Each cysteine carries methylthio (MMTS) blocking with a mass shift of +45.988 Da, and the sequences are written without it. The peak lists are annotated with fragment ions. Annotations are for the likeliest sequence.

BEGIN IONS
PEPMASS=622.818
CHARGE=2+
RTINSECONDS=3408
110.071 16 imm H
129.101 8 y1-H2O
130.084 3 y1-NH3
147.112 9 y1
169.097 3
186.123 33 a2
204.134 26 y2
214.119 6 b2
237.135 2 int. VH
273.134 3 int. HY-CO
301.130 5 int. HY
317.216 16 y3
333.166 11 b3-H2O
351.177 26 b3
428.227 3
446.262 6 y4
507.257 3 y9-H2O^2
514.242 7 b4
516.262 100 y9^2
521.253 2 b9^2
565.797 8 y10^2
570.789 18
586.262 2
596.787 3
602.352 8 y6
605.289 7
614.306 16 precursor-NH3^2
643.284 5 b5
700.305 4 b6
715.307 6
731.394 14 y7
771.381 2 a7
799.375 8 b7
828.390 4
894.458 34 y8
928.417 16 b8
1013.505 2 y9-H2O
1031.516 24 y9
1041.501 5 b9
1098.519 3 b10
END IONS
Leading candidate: NVHYEGVELGK - almost certain, 99%
PTMs: none | Bonds covered: 10 of 10 | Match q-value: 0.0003

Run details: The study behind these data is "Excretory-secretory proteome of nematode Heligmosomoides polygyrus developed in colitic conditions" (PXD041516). Biological source: Heligmosomoides polygyrus bakeri. Sample conditions: material: excretory-secretory products; time: L4 stage (6 days post infection). Digestion of the proteins employed trypsin. MS instrument: LTQ Orbitrap Elite.